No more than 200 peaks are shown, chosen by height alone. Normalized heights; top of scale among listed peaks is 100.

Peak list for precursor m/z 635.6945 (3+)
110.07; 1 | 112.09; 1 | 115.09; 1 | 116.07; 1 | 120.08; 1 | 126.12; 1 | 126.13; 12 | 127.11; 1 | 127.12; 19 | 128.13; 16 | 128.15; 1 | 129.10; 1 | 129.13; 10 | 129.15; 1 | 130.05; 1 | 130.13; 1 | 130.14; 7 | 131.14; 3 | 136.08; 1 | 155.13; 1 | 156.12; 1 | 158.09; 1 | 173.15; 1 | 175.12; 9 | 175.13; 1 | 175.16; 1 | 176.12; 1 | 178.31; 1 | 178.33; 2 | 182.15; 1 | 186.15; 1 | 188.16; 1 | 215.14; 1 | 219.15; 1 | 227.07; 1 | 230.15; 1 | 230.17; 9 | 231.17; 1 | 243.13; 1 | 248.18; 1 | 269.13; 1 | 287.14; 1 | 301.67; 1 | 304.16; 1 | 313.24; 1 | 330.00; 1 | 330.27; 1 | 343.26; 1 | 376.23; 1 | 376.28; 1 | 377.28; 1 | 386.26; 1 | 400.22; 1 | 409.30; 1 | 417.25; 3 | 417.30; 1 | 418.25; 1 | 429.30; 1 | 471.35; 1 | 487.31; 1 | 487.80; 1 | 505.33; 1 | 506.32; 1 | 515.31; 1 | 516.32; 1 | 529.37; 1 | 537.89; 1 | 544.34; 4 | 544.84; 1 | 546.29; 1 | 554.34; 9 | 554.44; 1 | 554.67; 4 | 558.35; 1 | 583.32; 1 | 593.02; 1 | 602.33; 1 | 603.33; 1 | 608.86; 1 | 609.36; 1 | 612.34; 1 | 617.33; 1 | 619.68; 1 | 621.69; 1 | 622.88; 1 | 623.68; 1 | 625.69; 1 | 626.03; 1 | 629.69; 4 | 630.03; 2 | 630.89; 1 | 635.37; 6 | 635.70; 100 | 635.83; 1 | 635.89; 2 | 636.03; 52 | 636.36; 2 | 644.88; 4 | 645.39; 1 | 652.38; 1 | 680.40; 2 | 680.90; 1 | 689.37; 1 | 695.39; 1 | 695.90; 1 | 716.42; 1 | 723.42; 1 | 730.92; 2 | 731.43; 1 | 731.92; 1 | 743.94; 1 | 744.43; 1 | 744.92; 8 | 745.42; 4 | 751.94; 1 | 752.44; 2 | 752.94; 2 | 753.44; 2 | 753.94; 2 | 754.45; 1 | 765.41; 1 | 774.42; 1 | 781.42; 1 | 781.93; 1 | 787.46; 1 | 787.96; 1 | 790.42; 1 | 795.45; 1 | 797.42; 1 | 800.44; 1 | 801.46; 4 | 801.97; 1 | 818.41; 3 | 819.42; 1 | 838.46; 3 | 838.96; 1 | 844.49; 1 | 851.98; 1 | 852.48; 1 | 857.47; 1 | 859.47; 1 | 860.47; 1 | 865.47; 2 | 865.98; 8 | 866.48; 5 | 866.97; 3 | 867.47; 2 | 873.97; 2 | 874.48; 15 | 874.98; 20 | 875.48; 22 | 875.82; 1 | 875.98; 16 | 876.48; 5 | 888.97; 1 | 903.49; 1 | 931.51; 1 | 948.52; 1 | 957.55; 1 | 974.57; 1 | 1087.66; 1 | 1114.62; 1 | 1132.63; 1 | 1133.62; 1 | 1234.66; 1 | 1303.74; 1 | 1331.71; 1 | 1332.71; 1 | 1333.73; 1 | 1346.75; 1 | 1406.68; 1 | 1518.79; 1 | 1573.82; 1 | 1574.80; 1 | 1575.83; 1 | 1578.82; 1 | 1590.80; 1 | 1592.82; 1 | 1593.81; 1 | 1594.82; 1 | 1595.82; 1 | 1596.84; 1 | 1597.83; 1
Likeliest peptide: (ac)-SDK(tmt)SELK(tmt)AELER - 0.99
Error: -0.2 ppm | Intensity explained: 67% | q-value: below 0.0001 | From protein: Cytoplasmic dynein 1 intermediate chain 2 (DYNC1I2, Q13409) | Observed mass: 1904.062 Da | Order not fixed by the main ion series: S1-D2
Matched peaks:
175.12,y1
304.16,y2
417.25,y3
546.29,y4
617.33,y5
487.80,y6^2
1087.66,y7
544.34,y7^2
608.86,y8^2
1303.74,y9
652.38,y9^2
554.34,y10^3
602.33,b3
301.67,b3^2
689.37,b4
818.41,b5
644.88,b7^2
680.40,b8^2
744.92,b9^2
801.46,b10^2
865.98,b11^2
158.09,y1-NH3
287.14,y2-NH3
400.22,y3-NH3
957.55,y6-NH3
227.07,b2-H2O
857.47,b11-NH3^2
790.42,a5
629.69,p-H2O^3
635.70,p^3
558.35,int. K(tmt)AE
112.09,R-NH3 immonium
230.17,intact tag
126.12,reporter
126.13,reporter
127.12,reporter
128.13,reporter
129.13,reporter
130.13,reporter
130.14,reporter
131.14,reporter
176.12,y1 isotope
231.17,intact tag isotope
418.25,y3 isotope
544.84,y7^2 isotope
554.67,y10^3 isotope
603.33,b3 isotope
609.36,y8^2 isotope
630.03,p-H2O^3 isotope
636.03,p^3 isotope
636.36,p^3 2nd isotope
645.39,b7^2 isotope
680.90,b8^2 isotope
745.42,b9^2 isotope
801.97,b10^2 isotope
819.42,b5 isotope
866.48,b11^2 isotope
866.97,b11^2 2nd isotope
867.47,b11^2 3rd isotope

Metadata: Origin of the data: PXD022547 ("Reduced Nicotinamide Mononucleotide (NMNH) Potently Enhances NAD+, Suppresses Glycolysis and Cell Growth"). Sample origin: Homo sapiens. Enzyme: trypsin. MS2 spectra: HCD, acquired on Orbitrap Fusion Lumos.